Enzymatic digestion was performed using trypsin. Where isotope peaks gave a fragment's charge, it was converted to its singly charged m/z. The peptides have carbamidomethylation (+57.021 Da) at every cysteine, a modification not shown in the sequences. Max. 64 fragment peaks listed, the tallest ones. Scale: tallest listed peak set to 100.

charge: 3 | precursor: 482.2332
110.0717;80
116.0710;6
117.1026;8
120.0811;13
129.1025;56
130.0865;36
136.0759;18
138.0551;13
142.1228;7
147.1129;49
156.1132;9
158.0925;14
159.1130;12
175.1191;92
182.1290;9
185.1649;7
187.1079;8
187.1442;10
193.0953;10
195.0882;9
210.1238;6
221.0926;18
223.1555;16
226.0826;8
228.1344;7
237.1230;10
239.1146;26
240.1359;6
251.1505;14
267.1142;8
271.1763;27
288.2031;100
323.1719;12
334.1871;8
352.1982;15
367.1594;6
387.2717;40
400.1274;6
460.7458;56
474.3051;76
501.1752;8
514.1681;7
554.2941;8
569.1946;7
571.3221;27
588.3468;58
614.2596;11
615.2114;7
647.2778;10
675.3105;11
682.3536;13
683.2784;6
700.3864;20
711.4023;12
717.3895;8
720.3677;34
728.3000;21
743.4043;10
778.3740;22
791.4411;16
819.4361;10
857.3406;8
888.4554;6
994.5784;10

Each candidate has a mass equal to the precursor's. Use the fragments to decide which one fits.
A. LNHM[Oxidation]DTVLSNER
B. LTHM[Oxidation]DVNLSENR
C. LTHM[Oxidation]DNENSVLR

Option C. b and y ions that find a matching peak: 4 for A, 3 for B and 10 for C.

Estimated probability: 0.99
Matched peaks:
y2: 288.2031
y1: 175.1191
immonium H: 110.0717
y4: 474.3051
y5: 588.3468
y3: 387.2717
y2-NH3: 271.1763
y5-NH3: 571.3221
TH internal: 239.1146
b6: 728.3000
b3: 352.1982
y1-NH3: 158.0925
SV-CO internal: 159.1130
b5: 614.2596
a2: 187.1442
THM[Oxidation]D internal: 501.1752
SV internal: 187.1079
y6: 717.3895
b7: 857.3406
b3-H2O: 334.1871
HM[Oxidation]DN internal: 514.1681
HM[Oxidation]D internal: 400.1274